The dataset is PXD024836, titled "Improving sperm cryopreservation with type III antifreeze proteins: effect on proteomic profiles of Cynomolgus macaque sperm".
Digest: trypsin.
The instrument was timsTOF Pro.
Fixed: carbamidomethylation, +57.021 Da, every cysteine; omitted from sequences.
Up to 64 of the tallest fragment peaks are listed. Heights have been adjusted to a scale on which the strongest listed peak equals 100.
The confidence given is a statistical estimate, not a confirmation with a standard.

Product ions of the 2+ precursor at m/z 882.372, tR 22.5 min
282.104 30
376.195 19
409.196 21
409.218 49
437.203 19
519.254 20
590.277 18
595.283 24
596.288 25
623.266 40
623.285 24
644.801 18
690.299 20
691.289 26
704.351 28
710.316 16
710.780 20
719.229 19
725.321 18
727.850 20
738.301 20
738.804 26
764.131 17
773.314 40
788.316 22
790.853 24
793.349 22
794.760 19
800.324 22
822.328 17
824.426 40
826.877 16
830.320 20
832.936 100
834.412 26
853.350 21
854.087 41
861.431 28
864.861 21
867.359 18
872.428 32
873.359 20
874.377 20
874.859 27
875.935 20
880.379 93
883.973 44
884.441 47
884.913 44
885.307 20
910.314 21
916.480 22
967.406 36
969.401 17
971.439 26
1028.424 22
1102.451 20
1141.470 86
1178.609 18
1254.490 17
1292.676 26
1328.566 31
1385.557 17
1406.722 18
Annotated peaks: 880.379 is y8, 1141.470 is y11, 773.314 is y15^2+, 967.406 is y9, 623.285 is b6, 595.283 is a6, 800.324 is y16-17^2+, 793.349 is y7, 1028.424 is b11, 873.359 is p-18^2+, 710.316 is b7
Candidate peptides:
  FAAFGESSSSGTEMNNK (high, 90%)
Elemental formula: C73H110N20O29S | Calculated monoisotopic mass: 1762.7468 Da | Share of listed intensity explained: 23% | Bonds covered: 7 of 16 | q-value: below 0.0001 | Precursor neutral mass: 1762.729 Da | Order not fixed by the main ion series: F1-A2, A3-E6, T12-K17